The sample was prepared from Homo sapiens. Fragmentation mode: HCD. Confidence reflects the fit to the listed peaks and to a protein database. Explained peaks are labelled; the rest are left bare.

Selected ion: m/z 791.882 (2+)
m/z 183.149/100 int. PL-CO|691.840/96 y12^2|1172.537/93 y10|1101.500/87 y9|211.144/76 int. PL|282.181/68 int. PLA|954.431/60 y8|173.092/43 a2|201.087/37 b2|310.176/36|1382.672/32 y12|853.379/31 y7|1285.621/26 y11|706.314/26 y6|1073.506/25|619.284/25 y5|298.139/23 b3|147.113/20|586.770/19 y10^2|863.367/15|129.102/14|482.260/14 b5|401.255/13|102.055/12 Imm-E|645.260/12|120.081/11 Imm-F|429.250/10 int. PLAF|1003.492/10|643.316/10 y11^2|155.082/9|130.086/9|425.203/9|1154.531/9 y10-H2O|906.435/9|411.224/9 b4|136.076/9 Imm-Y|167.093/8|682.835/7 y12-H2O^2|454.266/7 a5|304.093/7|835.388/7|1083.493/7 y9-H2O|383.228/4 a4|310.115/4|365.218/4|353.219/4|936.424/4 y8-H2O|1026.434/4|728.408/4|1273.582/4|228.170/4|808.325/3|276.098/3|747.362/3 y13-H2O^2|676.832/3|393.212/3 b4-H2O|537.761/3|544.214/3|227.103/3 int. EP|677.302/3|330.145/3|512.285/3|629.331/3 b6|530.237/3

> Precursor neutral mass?
M = (m/z − 1.00728) × 2 = 1581.749 Da.

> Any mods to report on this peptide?
None.

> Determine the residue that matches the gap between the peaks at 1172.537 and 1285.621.
Gap: 113.084 | Match: leucine or isoleucine (L/I) | Residue mass: 113.084

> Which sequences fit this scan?
#1 AEPLAFTFSHDYKG | firm

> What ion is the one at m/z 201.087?
m/z 201.087 corresponds to b2, i.e. the first 2 residues (AE), charge 1+.